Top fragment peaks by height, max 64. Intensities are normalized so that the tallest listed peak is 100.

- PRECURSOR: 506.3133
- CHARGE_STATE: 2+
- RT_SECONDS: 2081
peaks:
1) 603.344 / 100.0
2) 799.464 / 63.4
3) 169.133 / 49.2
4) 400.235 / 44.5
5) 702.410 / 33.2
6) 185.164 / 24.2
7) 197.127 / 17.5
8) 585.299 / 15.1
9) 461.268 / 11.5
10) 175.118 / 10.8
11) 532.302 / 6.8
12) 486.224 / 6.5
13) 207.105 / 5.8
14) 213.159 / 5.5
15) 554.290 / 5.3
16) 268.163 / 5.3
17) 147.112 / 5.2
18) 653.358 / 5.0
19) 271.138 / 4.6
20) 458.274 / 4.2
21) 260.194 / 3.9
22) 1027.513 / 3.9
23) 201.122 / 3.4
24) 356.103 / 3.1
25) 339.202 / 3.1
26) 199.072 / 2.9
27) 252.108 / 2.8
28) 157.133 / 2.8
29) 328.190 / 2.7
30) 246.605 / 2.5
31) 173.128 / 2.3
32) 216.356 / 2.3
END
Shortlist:
* IVPVAASQVK, almost certain, 99%
Modified residues: none
Mass error: -0.4 ppm
Intensity explained: 82%
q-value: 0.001
Precursor neutral mass: 1010.612 Da
Residues the ladder does not order: I1-V2, S7-V9
Ions assigned: y1 = 147.112 | internal VP-CO = 169.133 | a2 = 185.164 | internal VP = 197.127 | b2 = 213.159 | internal PVA = 268.163 | internal PVAA = 339.202 | y8 2+ = 400.235 | y4 = 461.268 | y5 = 532.302 | internal PVAASQ = 554.290 | y6 = 603.344 | y7 = 702.410 | y8 = 799.464

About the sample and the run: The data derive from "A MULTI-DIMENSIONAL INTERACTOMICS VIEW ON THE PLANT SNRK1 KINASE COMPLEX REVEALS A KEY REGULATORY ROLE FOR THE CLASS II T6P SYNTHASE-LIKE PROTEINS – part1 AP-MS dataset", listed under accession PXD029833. Sample: Arabidopsis thaliana. Cleavage enzyme: trypsin.